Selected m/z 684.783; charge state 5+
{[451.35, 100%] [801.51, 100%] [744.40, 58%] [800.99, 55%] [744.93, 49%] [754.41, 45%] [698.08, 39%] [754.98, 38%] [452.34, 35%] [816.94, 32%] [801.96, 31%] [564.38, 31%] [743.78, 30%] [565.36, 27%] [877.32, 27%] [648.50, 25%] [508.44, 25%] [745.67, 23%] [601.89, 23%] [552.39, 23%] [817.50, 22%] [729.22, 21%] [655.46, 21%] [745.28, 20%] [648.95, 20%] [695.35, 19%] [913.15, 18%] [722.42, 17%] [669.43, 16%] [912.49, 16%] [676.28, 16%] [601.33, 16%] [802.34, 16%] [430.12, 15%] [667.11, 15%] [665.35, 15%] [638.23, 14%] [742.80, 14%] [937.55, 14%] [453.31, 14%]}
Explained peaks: 451.35 y1, 508.44 y2, 655.46 y3, 676.28 y14^3, 648.50 b7^2, 698.08 b8^2, 754.41 b9^2, 912.49 b11^2, 601.33 b4-18, 452.34 y1 iso1
Peptide matches: {"(+304.21)-TVGGK(+304.21)EDVIWELLNHAQEHFGK(+304.21)": "high"}
Explained intensity: 29%; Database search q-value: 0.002; Protein: Serotransferrin (TF, Q29443); Taxon: Bos taurus; Observed mass: 3418.879 Da; Stretches of unproven order: T1-D7, W10-E11, L12-H19

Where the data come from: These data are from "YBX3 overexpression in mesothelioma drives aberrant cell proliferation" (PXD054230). The analysed material came from Homo sapiens. The study examines changes in RNA-binding proteins in malignant pleural mesothelioma using orthogonal organic phase separation (OOPS). Interfaces (RNA-bound proteins) and inputs (total proteome) of three patient-derived mesothelioma cell lines and healthy primary control cells grown under standard conditions were TMT-multiplexed and analysed, with each deposited result covering all cell lines. Sample details: material: cultured cells; mixed conditions: mesothelioma patient-derived cell lines 7T, 8T, 13T and healthy primary control cells. Proteins were digested with trypsin. Run on Orbitrap Fusion Lumos, fragmented with CID. MS2 resolution: low (0.5 m/z tolerance).